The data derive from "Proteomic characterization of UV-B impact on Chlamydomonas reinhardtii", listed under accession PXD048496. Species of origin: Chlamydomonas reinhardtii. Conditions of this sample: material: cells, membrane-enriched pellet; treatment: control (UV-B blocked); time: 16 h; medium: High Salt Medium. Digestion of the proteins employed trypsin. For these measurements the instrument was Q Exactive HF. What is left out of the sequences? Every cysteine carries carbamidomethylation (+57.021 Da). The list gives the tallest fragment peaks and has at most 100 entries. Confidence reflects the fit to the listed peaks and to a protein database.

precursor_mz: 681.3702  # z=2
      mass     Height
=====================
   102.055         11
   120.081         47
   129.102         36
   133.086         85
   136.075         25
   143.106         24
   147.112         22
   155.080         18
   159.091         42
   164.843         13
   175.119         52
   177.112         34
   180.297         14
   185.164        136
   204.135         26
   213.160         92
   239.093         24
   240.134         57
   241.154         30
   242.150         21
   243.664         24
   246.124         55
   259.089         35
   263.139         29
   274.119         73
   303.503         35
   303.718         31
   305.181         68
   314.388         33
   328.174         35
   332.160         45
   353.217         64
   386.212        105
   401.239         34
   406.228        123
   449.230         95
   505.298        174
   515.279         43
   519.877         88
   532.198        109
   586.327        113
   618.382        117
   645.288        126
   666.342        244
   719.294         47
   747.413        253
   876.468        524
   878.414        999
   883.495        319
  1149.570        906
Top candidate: VLSWEELVTTGK - 99%
Chemical formula: C62H100N14O20 | Calculated mass: 1360.7238 Da | Precursor error: +1.5 ppm | Backbone bonds with an ion: 9 of 11 | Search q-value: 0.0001 | Protein: Long-chain-fatty-acid--CoA ligase (CHLRE_03g182050v5, A8JH58) | Protein positions: 191-202 | Measured neutral mass: 1360.726 Da
Annotated peaks:
| m/z | ion |
|---|---|
| 147.112 | y1 |
| 204.135 | y2 |
| 305.181 | y3 |
| 406.228 | y4 |
| 505.298 | y5 |
| 618.382 | y6 |
| 747.413 | y7 |
| 876.468 | y8 |
| 1149.570 | y10 |
| 213.160 | b2 |
| 129.102 | y1-H2O |
| 185.164 | a2 |
| 246.124 | internal SW-CO |
| 274.119 | internal SW |
| 102.055 | immonium E |
| 159.091 | immonium W |